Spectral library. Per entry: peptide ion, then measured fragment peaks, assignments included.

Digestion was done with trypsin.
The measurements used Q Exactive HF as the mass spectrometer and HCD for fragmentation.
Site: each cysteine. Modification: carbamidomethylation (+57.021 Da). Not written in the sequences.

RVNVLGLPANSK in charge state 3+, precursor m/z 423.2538
516.278, 100 y5
639.395, 91 b6
469.289, 71 b4
129.102, 63 y1-H2O
131.081, 44
620.341, 36
441.293, 36 a4
237.122, 33
480.277, 30
136.076, 30
551.319, 30
324.690, 28
686.385, 27 y7
502.327, 26
147.113, 26 y1
258.642, 24 y5++
187.107, 22
648.369, 20
120.081, 20 b2-NH3++
370.219, 18 b3
159.076, 18
348.187, 16 y3
209.941, 15
209.966, 14
302.085, 14
868.456, 14
130.086, 14 y1-NH3
296.675, 13
246.182, 8
724.486, 8 a7
235.108, 8
419.227, 7 y4
141.102, 7
752.474, 7 b7
169.097, 7
592.343, 7
434.277, 7
283.141, 6 int. PAN
260.196, 6
393.249, 6
540.285, 6
371.227, 6
643.381, 6
288.134, 5
199.180, 5
207.112, 5
370.172, 5 int. PANS
498.267, 5 y5-H2O
249.160, 5
244.164, 5
546.289, 5
291.688, 5 b5++
665.385, 5
498.780, 4
143.118, 4
204.135, 4
175.118, 4
441.395, 4
258.075, 4
242.188, 4
155.117, 4
499.256, 4 y5-NH3
256.131, 4
110.072, 4
Estimated confidence: 99%

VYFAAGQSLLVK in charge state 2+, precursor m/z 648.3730
113.071, 100
235.144, 97 a2
263.139, 80 b2
534.268, 68 b5-H2O
136.076, 67 immonium Y
173.128, 60 int. SL-CO
161.074, 48
322.187, 46
886.533, 44 y9
815.498, 42 y8
1033.613, 38 y10
120.081, 35 immonium F
737.907, 34
302.080, 34
737.404, 34
744.463, 24 y7
147.113, 23 y1
201.124, 23 int. SL
276.102, 22
1003.547, 20
189.069, 20
837.964, 17
219.113, 16 int. FA
130.086, 16 y1-NH3
129.103, 15 y1-H2O
1002.544, 15
410.209, 15 b3
1103.620, 14
241.093, 14
736.901, 13
1102.622, 12
191.119, 9 int. FA-CO
382.175, 8 int. YFA
258.090, 8
311.140, 8 int. YF
283.144, 8 int. YF-CO
199.180, 8
218.150, 7
155.118, 7
875.509, 7
343.178, 6
1101.620, 6
874.508, 6
372.189, 6
652.372, 6
331.233, 6
354.177, 6
113.079, 6
446.259, 5
803.466, 5
657.355, 5
246.180, 5 y2
873.504, 5
163.070, 5
524.285, 5
258.143, 4
213.158, 4 int. LV
754.638, 4
559.375, 4 y5
371.174, 4
131.217, 4
472.351, 4 y4
191.067, 4
687.429, 4 y6
Estimated confidence: 99%

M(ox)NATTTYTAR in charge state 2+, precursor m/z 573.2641
208.839, 100
813.410, 76 y7
531.294, 72
546.295, 66
302.085, 61
558.299, 60
884.446, 44 y8
262.085, 44 b2
333.122, 24 b3
712.363, 22 y6
208.815, 22
129.102, 19
537.292, 16
671.380, 14
185.091, 13
237.133, 13
510.263, 12 y4
611.305, 12
347.203, 12 y3
258.175, 11
147.114, 11
188.587, 11
229.093, 11
175.119, 10 y1
183.601, 10
230.148, 10
Estimated confidence: 99%

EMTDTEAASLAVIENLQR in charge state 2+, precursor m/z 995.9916
302.095, 100
1142.655, 39 y10
942.535, 38 y8
1213.682, 37 y11
871.498, 34 y7
772.432, 31 y6
1284.722, 17 y12
1010.526, 16
1120.540, 15
1055.607, 14 y9
175.119, 13 y1
755.232, 11
272.160, 11 int. ASL
1369.646, 11
530.306, 11 y4
943.554, 10
719.373, 10
1985.080, 10
1431.619, 9
173.129, 9
831.334, 9 b8-H2O
159.092, 9
115.923, 8
359.193, 8
341.652, 7
Estimated confidence: 99%